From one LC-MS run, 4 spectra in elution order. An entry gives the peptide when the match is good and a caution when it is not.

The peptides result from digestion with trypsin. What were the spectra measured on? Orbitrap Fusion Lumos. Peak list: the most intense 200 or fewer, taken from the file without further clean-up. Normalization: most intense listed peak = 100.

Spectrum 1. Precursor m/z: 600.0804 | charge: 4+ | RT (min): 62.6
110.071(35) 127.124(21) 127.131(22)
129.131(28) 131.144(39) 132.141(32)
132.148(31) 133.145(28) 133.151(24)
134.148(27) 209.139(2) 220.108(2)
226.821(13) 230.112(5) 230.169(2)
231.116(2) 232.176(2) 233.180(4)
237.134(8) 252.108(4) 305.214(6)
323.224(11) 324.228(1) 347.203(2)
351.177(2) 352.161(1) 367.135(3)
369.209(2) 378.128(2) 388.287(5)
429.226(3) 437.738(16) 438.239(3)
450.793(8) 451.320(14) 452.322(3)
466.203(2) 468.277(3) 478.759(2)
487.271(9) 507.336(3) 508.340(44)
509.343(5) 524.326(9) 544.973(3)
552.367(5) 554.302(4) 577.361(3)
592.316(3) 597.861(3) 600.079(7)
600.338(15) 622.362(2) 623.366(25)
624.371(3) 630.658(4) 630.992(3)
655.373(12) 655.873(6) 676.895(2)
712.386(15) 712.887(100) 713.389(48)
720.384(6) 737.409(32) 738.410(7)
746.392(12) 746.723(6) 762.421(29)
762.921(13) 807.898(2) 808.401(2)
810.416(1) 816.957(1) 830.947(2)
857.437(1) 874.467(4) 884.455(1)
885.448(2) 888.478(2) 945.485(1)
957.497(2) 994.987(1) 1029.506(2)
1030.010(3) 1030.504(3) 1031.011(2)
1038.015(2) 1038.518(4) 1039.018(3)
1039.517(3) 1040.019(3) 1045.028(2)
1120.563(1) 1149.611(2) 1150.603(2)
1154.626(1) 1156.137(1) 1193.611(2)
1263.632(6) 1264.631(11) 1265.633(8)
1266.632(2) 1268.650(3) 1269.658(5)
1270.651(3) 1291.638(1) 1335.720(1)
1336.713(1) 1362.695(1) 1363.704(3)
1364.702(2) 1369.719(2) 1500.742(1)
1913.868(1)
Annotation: 110.071 immonium H, 127.124 reporter, 127.131 reporter, 129.131 reporter, 131.144 reporter, 132.141 reporter, 132.148 reporter, 133.145 reporter, 133.151 reporter, 134.148 reporter, 209.139 int VH-CO, 237.134 int VH, 252.108 int HN, 305.214 intact tag, 351.177 int VHN, 352.161 int DVH, 367.135 int HNN(+0.98), 369.209 y4++, 378.128 int FDD, 429.226 y5-NH3++, 437.738 y5++, 438.239 y5++ isotope, 450.793 b2++, 451.320 y1, 452.322 y1 isotope, 466.203 int DVHN, 468.277 b1, 478.759 y6-NH3++, 487.271 y6++, 508.340 y2, 509.343 y2 isotope, 524.326 b3++, 554.302 b8+++, 592.316 b9+++, 597.861 b4++, 600.079 precursor++++, 623.366 y3, 624.371 y3 isotope, 630.658 b10+++, 630.992 b10+++ isotope, 655.373 b5++, 655.873 b5++ isotope, 712.887 b6++, 713.389 b6++ isotope, 720.384 y4-NH3, 737.409 y4, 738.410 y4 isotope, 762.421 b7++, 762.921 b7++ isotope, 830.947 b8++, 857.437 y5-NH3, 874.467 y5, 945.485 b10++
Ranking:
* (+304.21)-YK(+304.21)FFDDVHNN(+0.98)GK(+304.21) - 0.99

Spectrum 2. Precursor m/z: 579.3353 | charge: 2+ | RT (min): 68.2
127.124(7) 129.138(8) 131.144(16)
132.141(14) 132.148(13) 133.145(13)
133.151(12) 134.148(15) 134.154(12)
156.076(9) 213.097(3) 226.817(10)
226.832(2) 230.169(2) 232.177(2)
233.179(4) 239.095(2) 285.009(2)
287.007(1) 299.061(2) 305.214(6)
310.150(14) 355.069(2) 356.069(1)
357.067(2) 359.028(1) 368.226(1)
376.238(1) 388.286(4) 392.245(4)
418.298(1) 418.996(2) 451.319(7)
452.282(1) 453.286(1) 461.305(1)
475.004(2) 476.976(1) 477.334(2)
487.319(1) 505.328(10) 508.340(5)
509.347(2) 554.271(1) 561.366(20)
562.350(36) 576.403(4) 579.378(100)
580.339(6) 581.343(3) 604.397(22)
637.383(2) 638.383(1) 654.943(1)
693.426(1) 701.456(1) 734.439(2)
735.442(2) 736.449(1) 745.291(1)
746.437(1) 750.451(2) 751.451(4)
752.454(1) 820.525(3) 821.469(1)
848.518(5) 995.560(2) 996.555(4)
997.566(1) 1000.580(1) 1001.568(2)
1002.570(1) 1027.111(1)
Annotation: 127.124 reporter, 129.138 reporter, 131.144 reporter, 132.141 reporter, 132.148 reporter, 133.145 reporter, 133.151 reporter, 134.148 reporter, 134.154 reporter, 156.076 y1, 213.097 y2, 305.214 intact tag, 310.150 y3, 392.245 b1, 477.334 a2, 487.319 b2-H2O, 505.328 b2, 554.271 y5, 576.403 a3, 604.397 b3, 701.456 b4, 820.525 a5, 848.518 b5
Ranking:
* (+304.21)-SLVPFPGH - 0.99

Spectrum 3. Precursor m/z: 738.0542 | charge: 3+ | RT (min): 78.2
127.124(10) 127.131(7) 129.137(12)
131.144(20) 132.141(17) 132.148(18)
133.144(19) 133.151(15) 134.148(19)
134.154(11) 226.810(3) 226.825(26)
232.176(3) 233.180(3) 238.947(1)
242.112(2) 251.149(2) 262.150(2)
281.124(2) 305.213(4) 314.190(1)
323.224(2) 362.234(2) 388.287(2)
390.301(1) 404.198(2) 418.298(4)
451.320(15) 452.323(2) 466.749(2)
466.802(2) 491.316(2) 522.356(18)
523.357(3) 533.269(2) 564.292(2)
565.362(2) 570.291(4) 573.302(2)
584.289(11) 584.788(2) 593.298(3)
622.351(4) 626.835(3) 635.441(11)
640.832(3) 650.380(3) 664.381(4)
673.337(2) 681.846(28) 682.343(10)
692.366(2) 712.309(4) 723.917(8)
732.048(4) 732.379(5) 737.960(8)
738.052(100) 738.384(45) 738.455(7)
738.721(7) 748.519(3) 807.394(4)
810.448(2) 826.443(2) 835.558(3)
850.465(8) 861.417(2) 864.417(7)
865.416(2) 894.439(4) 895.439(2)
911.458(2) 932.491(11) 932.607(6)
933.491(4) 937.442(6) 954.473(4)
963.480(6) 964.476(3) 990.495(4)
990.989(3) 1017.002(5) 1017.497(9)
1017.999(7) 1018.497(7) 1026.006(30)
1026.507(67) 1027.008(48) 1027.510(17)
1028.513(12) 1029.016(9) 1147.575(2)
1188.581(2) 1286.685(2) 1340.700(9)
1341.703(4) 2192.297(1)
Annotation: 127.124 reporter, 127.131 reporter, 129.137 reporter, 131.144 reporter, 132.141 reporter, 132.148 reporter, 133.144 reporter, 133.151 reporter, 134.148 reporter, 134.154 reporter, 262.150 y2, 305.213 intact tag, 466.749 y8++, 491.316 b2, 584.289 b8++, 584.788 b8++ isotope, 622.351 b3, 640.832 b9++, 732.048 precursor-H2O+++, 732.379 precursor-H2O+++ isotope, 738.052 precursor+++, 738.384 precursor+++ isotope, 738.721 precursor+++ 2nd isotope, 861.417 y15++, 932.491 y8, 933.491 y8 isotope, 1340.700 y12, 1341.703 y12 isotope
Ranking:
* (+304.21)-SVMIDASHLPFAQNISR with a sodium ion in place of a proton (+21.982 Da) (unlocalised) - 0.35

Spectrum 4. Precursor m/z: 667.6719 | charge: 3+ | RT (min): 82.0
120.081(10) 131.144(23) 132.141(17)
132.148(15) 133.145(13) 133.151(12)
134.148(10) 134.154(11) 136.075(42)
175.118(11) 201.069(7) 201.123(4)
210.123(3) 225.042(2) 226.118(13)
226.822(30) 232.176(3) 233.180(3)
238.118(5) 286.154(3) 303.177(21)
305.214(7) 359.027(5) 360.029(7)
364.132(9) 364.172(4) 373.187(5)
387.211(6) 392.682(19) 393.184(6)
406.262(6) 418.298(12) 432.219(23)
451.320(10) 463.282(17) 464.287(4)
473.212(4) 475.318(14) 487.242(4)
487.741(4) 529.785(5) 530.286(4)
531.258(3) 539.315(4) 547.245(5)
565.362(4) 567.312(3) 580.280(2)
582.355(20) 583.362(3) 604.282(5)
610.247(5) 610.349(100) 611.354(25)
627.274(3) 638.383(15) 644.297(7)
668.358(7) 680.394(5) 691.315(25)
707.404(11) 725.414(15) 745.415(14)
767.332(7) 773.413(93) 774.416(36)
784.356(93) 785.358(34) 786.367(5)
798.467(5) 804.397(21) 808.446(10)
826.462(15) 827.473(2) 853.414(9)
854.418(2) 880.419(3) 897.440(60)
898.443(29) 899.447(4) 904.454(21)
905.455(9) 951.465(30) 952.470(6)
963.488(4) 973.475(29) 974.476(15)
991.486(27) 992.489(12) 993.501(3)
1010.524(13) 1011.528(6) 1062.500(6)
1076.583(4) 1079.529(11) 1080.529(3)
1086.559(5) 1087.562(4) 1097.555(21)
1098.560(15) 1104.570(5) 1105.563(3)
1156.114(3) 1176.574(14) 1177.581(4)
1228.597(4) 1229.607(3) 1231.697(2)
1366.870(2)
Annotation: 120.081 immonium F, 131.144 reporter, 132.141 reporter, 132.148 reporter, 133.145 reporter, 133.151 reporter, 134.148 reporter, 134.154 reporter, 136.075 immonium Y, 175.118 y1, 201.123 int SL, 238.118 int GT(-18.01)P, 303.177 y2, 305.214 intact tag, 364.172 y6++, 392.682 y7++, 393.184 y7++ isotope, 406.262 b1, 432.219 y3, 463.282 b2, 464.287 b2 isotope, 547.245 y4, 582.355 a3, 583.362 a3 isotope, 610.349 b3, 611.354 b3 isotope, 627.274 y5-NH3, 644.297 y5, 745.415 a4, 767.332 y7-NH3, 773.413 b4, 774.416 b4 isotope, 784.356 y7, 785.358 y7 isotope, 786.367 y7 2nd isotope, 880.419 y8-NH3, 897.440 y8, 898.443 y8 isotope, 899.447 y8 2nd isotope, 904.454 b5, 905.455 b5 isotope, 963.488 a6, 973.475 b6-H2O, 974.476 b6-H2O isotope, 991.486 b6, 992.489 b6 isotope, 993.501 b6 2nd isotope, 1010.524 y9, 1011.528 y9 isotope, 1086.559 b7-H2O, 1087.562 b7-H2O isotope, 1097.555 y10, 1098.560 y10 isotope, 1104.570 b7, 1228.597 y11, 1229.607 y11 isotope
Ranking:
* (+304.21)-TGFYMSLIGT(-18.01)PDEQR - 0.90